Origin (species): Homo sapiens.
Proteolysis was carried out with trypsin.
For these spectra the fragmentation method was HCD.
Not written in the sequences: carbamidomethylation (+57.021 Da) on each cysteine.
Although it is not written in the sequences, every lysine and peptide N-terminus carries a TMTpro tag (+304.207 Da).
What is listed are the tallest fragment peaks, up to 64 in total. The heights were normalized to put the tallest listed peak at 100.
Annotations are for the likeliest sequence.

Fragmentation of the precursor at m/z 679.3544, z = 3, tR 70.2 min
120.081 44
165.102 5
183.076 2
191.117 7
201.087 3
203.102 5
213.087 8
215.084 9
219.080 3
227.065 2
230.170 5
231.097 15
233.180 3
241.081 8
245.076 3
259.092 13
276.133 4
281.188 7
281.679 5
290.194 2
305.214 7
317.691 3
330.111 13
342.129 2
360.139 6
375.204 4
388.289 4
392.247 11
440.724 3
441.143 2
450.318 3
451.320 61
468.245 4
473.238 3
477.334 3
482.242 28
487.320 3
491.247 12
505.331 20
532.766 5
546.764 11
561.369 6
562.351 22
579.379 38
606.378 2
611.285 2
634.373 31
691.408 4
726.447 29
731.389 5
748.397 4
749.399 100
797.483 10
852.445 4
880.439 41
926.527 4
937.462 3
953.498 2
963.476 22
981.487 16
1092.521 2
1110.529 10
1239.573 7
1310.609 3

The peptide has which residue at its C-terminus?
K (lysine).

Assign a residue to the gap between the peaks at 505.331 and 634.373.
Observed difference: 129.042. Matching residue: glutamate (E). Residue mass: 129.043.

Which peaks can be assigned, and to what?
mz,ion
451.320,y1
579.379,y2
290.194,y2(2+)
726.447,y3
797.483,y4
926.527,y5
392.247,b1
505.331,b2
634.373,b3
749.399,b4
880.439,b5
981.487,b6
1110.529,b7
1239.573,b8
1310.609,b9
561.369,y2-H2O
562.351,y2-NH3
281.679,y2-NH3(2+)
487.320,b2-H2O
731.389,b4-H2O
963.476,b6-H2O
1092.521,b7-H2O
477.334,a2
606.378,a3
852.445,a5
953.498,a6
183.076,EA-H2O internal
201.087,EA internal
203.102,TE-CO internal
213.087,TE-H2O internal
227.065,ED-H2O internal
231.097,TE internal
241.081,EE-H2O internal
245.076,ED internal
259.092,EE internal
276.133,FQ internal
342.129,TEE-H2O internal
360.139,TEE internal
120.081,imm. F
305.214,intact tag

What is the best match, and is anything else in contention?
- SIEDMTEEAFQK: confident

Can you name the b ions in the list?
b1, b2, b3, b4, b5, b6, b7, b8 and b9.

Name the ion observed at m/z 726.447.
The peak at m/z 726.447 is assigned to y3, which represents the last 3 residues (FQK), charge 1+.

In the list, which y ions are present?
y1, y2, y3, y4 and y5.